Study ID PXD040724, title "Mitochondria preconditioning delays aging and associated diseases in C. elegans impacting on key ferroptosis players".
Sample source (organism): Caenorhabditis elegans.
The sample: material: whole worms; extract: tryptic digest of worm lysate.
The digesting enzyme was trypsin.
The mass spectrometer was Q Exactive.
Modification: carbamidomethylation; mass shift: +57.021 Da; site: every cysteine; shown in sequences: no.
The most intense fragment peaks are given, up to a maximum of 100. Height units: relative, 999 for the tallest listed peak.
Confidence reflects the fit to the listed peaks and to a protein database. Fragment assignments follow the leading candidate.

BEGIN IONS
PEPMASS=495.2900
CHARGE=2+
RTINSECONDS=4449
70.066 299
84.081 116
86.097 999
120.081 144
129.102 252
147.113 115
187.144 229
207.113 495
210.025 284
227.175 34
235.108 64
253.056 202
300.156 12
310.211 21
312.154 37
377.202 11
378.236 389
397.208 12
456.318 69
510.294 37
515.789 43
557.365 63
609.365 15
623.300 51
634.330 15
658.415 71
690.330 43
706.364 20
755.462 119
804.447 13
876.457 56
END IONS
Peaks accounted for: 147.113 y1, 456.318 y4, 557.365 y5, 658.415 y6, 755.462 y7, 378.236 y7^2+, 235.108 b2, 129.102 y1-H2O, 207.113 a2, 300.156 int. PTT, 310.211 int. PLV, 397.208 int. PTTP, 510.294 int. PTTPL, 70.066 imm P, 84.081 imm K-NH3, 86.097 imm L/I, 120.081 imm F
Rank 1: SFPTTPLVK (99%)
Molecular formula: C47H76N10O13
Monoisotopic mass: 988.5593 Da
Precursor mass error: +6.2 ppm
Protein: UTP--glucose-1-phosphate uridylyltransferase (rml-1, Q9XUS5)
Species: Caenorhabditis elegans
Measured neutral mass: 988.565 Da
Order not shown by the fragments: S1-F2, P6-V8